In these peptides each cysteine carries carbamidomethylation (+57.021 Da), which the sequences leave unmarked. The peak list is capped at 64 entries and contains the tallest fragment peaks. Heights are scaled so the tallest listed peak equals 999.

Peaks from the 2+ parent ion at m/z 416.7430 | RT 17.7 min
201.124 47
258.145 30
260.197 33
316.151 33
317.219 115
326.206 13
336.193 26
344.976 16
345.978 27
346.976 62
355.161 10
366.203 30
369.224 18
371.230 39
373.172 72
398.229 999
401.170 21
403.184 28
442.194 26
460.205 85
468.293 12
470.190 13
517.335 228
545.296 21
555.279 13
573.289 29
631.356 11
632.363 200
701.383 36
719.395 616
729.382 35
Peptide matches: {"LSDK(+72.02)GLK": "medium"}
Peak identities:
| m/z | ion |
|---|---|
| 719.395 | y6+ |
| 517.335 | y4+ |
| 632.363 | y5+ |
| 317.219 | y3+ |
| 460.205 | internal SDK(+72.02)G |
| 373.172 | internal DK(+72.02)G |
| 201.124 | b2+ |
| 371.230 | internal K(+72.02)GL |
| 701.383 | y6-H2O+ |
| 260.197 | y2+ |
| 316.151 | b3+ |
| 258.145 | internal K(+72.02)G |
| 573.289 | b5+ |
| 403.184 | internal SDK(+72.02) |
| 545.296 | a5+ |
| 555.279 | b5-H2O+ |

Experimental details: The biological material was derived from Homo sapiens. Recorded for this sample: strain: HepG2; material: cells; health: hepatoblastoma; genotype: wild type; extract: lysine lactylation peptide enrichment (pan anti-Kla). The sample was digested using trypsin. Instrument: Q Exactive HF; fragmentation: HCD.